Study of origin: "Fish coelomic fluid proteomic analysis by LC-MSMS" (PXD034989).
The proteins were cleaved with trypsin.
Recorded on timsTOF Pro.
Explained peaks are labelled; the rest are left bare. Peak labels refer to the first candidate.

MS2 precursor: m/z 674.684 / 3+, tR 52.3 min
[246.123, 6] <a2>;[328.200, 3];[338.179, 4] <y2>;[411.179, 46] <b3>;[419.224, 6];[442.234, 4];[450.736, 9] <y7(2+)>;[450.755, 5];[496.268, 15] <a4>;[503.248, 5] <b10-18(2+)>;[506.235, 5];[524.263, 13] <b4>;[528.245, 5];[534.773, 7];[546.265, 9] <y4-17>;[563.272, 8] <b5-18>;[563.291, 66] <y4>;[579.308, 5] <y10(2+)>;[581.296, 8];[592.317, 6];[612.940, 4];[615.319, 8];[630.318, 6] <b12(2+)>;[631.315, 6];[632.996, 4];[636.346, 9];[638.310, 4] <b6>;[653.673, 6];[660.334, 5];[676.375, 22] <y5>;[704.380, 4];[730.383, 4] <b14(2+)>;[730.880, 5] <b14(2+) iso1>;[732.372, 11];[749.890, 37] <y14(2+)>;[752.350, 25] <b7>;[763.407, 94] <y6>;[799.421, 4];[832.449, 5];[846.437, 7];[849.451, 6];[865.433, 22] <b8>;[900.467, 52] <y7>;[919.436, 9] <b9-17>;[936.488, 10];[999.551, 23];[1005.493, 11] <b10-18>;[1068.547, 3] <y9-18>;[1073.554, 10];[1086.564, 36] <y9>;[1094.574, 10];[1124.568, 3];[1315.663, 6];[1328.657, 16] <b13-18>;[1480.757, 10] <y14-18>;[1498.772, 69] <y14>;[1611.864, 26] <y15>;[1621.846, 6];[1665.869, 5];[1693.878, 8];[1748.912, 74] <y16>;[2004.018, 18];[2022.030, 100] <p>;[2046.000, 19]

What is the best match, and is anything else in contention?
C[+57.0215]LHLGGNLASVHSLPQYR (high)